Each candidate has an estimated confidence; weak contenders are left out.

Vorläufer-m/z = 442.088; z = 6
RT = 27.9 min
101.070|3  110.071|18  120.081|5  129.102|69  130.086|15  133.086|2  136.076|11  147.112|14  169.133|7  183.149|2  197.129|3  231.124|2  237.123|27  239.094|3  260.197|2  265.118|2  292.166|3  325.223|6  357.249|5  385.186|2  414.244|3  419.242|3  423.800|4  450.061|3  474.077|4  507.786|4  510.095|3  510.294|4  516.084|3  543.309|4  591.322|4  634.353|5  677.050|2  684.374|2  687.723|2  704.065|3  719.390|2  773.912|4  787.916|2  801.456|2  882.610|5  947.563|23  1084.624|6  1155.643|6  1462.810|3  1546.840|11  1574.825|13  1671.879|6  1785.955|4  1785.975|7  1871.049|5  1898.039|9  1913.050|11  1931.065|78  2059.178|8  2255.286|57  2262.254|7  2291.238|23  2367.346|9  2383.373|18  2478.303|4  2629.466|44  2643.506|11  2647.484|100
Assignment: TYKPVKHGRPGIGATHSSRFIPLK, probability 0.90
Modified residues: none | Monoisotopic mass: 2646.4871 Da | Cleavages seen: 10 of 23 | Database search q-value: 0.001 | Protein match: Small ribosomal subunit protein uS19 (RPS15, P62841) | Location: 122-145 | Organism: Homo sapiens
Interpreted peaks: imm(H) (110.071), imm(F) (120.081), y1-H2O+ (129.102), y1-NH3+ (130.086), imm(Y) (136.076), y1+ (147.112), PV-CO internal (169.133), PV internal (197.129), a2+ (237.123), y2+ (260.197), b2+ (265.118), YK internal (292.166), KPV internal (325.223), y3+ (357.249), y8+ (947.563), y9+ (1084.624), b14+ (1462.810), b15-NH3+ (1546.840), y18-H2O+ (1913.050), y18+ (1931.065), y19+ (2059.178), y21+ (2255.286), b21+ (2291.238), y22+ (2383.373), prec+ (2647.484)

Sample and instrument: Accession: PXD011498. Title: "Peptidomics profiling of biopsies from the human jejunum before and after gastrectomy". Sample organism: Homo sapiens. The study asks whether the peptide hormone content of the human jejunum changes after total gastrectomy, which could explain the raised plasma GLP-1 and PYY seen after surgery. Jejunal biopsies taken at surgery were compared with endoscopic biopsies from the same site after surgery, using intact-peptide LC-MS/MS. Conditions of this sample: material: jejunum biopsy tissue; extract: peptides, guanidine HCl homogenate, acetonitrile precipitation, HLB solid phase extraction, reduced and alkylated. No protease step here; the peptides were measured undigested. Measured on Q Exactive.